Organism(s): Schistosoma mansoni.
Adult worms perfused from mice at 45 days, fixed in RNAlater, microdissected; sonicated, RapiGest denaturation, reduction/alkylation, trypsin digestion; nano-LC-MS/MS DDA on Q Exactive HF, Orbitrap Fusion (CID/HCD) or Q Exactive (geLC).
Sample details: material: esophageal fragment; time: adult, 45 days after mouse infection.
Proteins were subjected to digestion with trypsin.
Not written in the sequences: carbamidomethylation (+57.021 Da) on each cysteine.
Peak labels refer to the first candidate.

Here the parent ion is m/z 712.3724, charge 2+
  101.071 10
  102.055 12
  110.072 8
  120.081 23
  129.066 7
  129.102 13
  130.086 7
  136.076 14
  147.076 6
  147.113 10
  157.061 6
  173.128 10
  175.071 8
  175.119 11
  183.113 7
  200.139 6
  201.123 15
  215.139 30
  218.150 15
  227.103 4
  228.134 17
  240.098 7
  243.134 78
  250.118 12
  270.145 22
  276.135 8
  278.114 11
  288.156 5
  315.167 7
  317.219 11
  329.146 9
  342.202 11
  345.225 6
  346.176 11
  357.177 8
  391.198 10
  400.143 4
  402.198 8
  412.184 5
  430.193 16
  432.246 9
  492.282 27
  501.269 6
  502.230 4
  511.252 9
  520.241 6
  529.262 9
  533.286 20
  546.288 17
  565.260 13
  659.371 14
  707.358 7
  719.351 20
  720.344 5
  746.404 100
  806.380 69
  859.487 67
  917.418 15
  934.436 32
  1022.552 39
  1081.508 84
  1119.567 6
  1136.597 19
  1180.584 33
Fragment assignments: 129.102 y1-H2O+ | 130.086 y1-NH3+ | 136.076 imm Y | 147.076 a2+ | 147.113 y1+ | 157.061 b2-H2O+ | 175.071 b2+ | 200.139 y2-H2O+ | 201.123 y2-NH3+ | 218.150 y2+ | 270.145 b3-H2O+ | 288.156 b3+ | 315.167 int. SLN | 317.219 y3+ | 329.146 int. NDV | 391.198 int. LNY | 402.198 b4+ | 430.193 int. SIND | 432.246 y4+ | 529.262 y5-NH3+ | 546.288 y5+ | 565.260 b5+ | 659.371 y6+ | 746.404 y7+ | 859.487 y8+ | 1022.552 y9+ | 1119.567 y10-NH3+ | 1136.597 y10+
Plausible peptides:
  SSLNYISINDVAK: 0.99
Elemental formula: C62H102N16O22
Theoretical neutral mass: 1422.7355 Da
Error: -3.7 ppm
Share of listed intensity explained: 43%
Bonds covered: 11 of 12
Order not shown by the fragments: none
Further peaks fit a co-eluting peptide: IEVFQSGEGMGIR, 2+, precursor 711.86. Ions: 175.119 y1+ | 243.134 b2+ | 342.202 b3+ | 345.225 y3+ | 533.286 y5+ | 719.351 y7+ | 806.380 y8+ | 934.436 y9+ | 1081.508 y10+ | 1180.584 y11+